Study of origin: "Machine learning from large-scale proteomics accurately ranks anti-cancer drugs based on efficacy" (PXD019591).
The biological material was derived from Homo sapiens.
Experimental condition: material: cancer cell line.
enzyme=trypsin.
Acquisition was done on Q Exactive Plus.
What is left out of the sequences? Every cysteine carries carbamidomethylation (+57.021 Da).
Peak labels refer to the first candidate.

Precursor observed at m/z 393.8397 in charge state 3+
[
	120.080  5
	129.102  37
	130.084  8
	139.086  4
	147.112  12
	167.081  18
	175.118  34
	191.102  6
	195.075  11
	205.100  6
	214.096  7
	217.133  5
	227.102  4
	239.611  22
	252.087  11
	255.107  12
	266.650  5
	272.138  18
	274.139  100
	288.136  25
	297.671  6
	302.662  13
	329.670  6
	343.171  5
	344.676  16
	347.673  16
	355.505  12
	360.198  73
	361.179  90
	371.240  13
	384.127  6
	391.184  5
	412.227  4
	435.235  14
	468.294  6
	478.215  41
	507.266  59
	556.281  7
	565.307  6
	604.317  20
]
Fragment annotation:
- y1, 175.12
- y3, 360.20
- y4, 507.27
- y5, 604.32
- y5^2, 302.66
- b2, 272.14
- b3^2, 205.10
- y3-NH3, 343.17
- b2-NH3, 255.11
- b3-H2O, 391.18
- b4-H3PO4, 478.22
- b4-H3PO4^2, 239.61
- b5-H3PO4^2, 288.14
- precursor-H3PO4^3, 361.18
- Imm-F, 120.08
Plausible peptides:
1. DRHS[Phospho]PFGQR | firm, 99%
Modified residues: phosphorylation on S4
Calculated mass: 1178.4982 Da
Mass error: -0.8 ppm
Matched intensity: 56%
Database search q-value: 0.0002
From protein: Zinc finger protein 608 (ZNF608, Q9ULD9)
Protein positions: 1450-1458
Organism: Homo sapiens